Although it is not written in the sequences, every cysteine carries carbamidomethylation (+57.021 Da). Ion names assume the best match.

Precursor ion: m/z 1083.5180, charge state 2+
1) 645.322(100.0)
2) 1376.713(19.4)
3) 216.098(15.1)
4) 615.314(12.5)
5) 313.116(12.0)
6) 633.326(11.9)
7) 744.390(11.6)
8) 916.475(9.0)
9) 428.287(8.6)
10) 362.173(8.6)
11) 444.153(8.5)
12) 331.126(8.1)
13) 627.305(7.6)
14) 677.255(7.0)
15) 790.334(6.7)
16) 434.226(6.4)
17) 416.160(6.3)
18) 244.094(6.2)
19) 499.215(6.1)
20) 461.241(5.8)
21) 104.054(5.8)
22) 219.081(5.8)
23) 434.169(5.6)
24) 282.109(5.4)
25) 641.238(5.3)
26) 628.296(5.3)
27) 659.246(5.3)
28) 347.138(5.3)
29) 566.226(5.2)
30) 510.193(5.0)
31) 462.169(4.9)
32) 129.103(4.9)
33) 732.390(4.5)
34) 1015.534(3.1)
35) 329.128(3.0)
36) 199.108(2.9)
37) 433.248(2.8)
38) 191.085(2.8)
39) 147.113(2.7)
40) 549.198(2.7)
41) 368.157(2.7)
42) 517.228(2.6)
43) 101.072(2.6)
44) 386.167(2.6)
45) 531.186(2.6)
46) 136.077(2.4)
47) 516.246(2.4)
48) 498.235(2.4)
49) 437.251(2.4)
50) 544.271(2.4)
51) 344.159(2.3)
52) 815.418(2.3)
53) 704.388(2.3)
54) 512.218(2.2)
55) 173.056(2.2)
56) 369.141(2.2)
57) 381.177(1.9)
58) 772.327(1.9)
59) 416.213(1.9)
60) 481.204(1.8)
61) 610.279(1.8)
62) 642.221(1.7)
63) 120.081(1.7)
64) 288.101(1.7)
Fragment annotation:
147.113  y1 +K
434.226  y4 +GTE
645.322  y6 +PN
744.390  y7 +V
815.418  y8 +A
916.475  y9 +T
1015.534  y10 +V
1376.713  y13 +PTY
173.056  b2 +DG
244.094  b3 +A
331.126  b4 +S
462.169  b5 +M
549.198  b6 +S
677.255  b7 +Q
790.334  b8 +I
129.103  y1-H2O
416.213  y4-H2O
627.305  y6-H2O
628.296  y6-NH3
313.116  b4-H2O
444.153  b5-H2O
531.186  b6-H2O
659.246  b7-H2O
772.327  b8-H2O
216.098  a3
434.169  a5
191.085  int. SM-CO
199.108  int. PT
219.081  int. SM
329.128  int. MSQ-H2O
344.159  int. PTY-H2O
347.138  int. MSQ
362.173  int. PTY
461.241  int. PTYV
499.215  int. PNGTE
633.326  int. PTYVTA
101.072  imm. Q
104.054  imm. M
136.077  imm. Y
Potential peptides:
#1 DGASMSQIPTYVTAVPNGTEK, 99%
Molecular formula: C92H148N24O34S
Calculated mass: 2165.0310 Da
Bond coverage: 14 of 20
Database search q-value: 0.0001
Organism: Neurospora crassa
Neutral mass: 2165.021 Da
Order not fixed by the main ion series: D1-G2, P9-Y11, P16-N17, G18-E20

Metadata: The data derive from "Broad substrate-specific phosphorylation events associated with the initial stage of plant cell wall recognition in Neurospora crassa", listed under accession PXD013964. Derived from Neurospora crassa. Sample details: strain: FGSC 2489; genotype: wild type; medium: Vogel's salts, pre-grown on 2% sucrose; treatment: D-xylose; dose: 2 mM; time: 2 minute. Proteins were subjected to digestion with trypsin. The peptides were measured on Q Exactive.